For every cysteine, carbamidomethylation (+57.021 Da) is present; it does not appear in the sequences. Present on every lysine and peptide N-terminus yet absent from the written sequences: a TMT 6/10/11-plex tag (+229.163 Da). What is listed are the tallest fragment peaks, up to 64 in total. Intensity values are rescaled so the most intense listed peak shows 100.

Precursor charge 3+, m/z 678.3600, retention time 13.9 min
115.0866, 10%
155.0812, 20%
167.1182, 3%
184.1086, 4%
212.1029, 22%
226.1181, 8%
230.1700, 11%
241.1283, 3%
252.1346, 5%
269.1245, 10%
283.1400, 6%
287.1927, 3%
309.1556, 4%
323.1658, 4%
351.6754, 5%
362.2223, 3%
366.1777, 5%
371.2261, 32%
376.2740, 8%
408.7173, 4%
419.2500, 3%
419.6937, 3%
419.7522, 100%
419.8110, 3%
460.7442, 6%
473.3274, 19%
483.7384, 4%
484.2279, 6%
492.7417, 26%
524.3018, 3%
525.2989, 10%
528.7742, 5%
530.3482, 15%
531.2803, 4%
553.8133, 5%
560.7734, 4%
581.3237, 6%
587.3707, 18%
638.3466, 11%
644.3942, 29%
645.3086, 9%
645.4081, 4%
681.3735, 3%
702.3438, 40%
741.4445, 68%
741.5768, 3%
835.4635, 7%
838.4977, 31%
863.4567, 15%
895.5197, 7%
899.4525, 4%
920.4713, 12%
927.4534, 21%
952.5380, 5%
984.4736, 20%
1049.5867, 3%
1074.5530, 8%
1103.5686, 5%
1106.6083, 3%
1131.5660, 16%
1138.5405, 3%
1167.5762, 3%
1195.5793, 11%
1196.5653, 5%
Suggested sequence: GPM[Oxidation]GGGPQGPGGPPGGGPK
Estimated probability: 99%
Mods: oxidation on M3; Calculated mass: 2032.0566 Da; Cleavages seen: 14 of 18; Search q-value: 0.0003; Protein: Splicing factor proline and glutamine rich (SFPQ, A0A1D5P8I3); Protein positions: 46-64; Organism: Gallus gallus; Residues the ladder does not order: P2-M3, P7-Q8
Fragment annotation: internal GP at 155.0812; internal GGP at 212.1029; internal PQ at 226.1181; intact tag at 230.1700; internal GPP at 252.1346; internal GGGP at 269.1245; internal GPQ at 283.1400; b1 at 287.1927; internal PGGP at 309.1556; internal PPGGG at 366.1777; y6^2 at 371.2261; y1 at 376.2740; y7^2 at 419.7522; y2 at 473.3274; b4-64 at 524.3018; y10^2 at 525.2989; y3 at 530.3482; b3 at 531.2803; y11^2 at 553.8133; b5-64 at 581.3237; y4 at 587.3707; b6-64 at 638.3466; y5 at 644.3942; b6 at 702.3438; y6 at 741.4445; y7 at 838.4977; b8-64 at 863.4567; y8 at 895.5197; b9-64 at 920.4713; b8 at 927.4534; y9 at 952.5380; b9 at 984.4736; y10 at 1049.5867; b11-64 at 1074.5530; y11 at 1106.6083; b12-64 at 1131.5660; b11 at 1138.5405; a12 at 1167.5762; b12 at 1195.5793

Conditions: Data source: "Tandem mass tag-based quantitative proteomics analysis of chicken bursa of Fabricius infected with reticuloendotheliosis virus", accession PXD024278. Material from Gallus gallus was analysed. The study examines how reticuloendotheliosis virus infection changes the proteome of the chicken bursa of Fabricius over time. Uninfected control chickens were compared with chickens 7, 14, 21 and 28 days after intraperitoneal infection, three chickens per group, using TMT labelling with all groups pooled in each multiplexed set. Experimental condition: strain: specific-pathogen-free chicken; material: bursa of Fabricius; fraction: 5. Enzyme used for proteolysis: trypsin. Data were collected with HCD fragmentation on Q Exactive Plus.